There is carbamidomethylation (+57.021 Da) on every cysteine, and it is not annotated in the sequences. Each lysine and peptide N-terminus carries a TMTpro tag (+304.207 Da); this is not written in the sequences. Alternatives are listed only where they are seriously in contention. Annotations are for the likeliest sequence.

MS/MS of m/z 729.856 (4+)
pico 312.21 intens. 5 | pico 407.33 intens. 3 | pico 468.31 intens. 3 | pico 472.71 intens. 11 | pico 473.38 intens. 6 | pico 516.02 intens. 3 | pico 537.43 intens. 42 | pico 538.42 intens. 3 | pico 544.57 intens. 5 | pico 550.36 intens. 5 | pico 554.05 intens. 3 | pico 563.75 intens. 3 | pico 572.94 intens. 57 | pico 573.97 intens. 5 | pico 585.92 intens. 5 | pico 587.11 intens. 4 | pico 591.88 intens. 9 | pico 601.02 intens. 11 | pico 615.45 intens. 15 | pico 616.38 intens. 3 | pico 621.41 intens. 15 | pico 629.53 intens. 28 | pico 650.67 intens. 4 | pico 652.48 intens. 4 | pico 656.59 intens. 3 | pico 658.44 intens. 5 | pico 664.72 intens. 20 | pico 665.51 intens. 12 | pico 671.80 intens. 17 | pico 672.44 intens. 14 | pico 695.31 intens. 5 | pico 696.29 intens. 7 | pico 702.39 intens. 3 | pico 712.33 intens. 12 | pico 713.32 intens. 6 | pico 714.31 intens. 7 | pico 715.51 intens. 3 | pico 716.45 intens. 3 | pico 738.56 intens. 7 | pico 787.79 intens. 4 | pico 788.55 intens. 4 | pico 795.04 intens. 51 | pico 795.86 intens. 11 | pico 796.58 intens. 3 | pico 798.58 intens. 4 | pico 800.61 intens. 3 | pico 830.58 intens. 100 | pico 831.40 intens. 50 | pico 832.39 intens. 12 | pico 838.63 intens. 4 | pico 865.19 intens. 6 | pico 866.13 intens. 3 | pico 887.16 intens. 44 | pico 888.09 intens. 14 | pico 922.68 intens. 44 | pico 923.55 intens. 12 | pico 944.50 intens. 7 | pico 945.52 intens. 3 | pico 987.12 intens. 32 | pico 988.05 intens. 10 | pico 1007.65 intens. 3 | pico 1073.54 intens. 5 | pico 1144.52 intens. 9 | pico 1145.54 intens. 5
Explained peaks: 312.21 [y2]; 468.31 [b1]; 472.71 [b5²⁺]; 537.43 [b6²⁺]; 572.94 [b7²⁺]; 591.88 [y15³⁺]; 615.45 [b2 or y16³⁺]; 621.41 [y10²⁺]; 629.53 [b8²⁺]; 671.80 [y11²⁺]; 712.33 [y12-H2O²⁺]; 716.45 [b3]; 795.04 [y13²⁺]; 830.58 [y14²⁺]; 838.63 [b12²⁺]; 887.16 [y15²⁺]; 922.68 [y16²⁺]; 944.50 [b5]; 945.52 [b5 isotope]; 987.12 [y17²⁺]; 1073.54 [b6]; 1144.52 [b7]; 1145.54 [b7 isotope]
Peptide matches:
1. YFTDLEALAM[Oxidation]VTAAFCHDIDHR: almost certain
Molecular formula: C123[13C]7H195N31[15N]2O39S2
Theoretical neutral mass: 2915.3907 Da
Intensity explained: 64%
Protein match: Rod cGMP-specific 3',5'-cyclic phosphodiesterase subunit alpha (PDE6A, P16499)
Organism: Homo sapiens
Order not fixed by the main ion series: F2-T3, D4-L5, M10-V11, A13-D20, H21-R22

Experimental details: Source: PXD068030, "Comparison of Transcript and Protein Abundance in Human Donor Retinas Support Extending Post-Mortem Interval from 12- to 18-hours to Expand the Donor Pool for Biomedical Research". The sample comes from Homo sapiens. The sample: material: retina (macular punch inferior to fovea); mixed in multiplex: post-mortem interval 12 h and 18 h, 7 donors; fraction: high pH fraction 30% acetonitrile. Enzyme: trypsin. Fragment spectra were generated by CID and measured on Orbitrap Eclipse. Expect fragment mass errors of up to 0.5 m/z.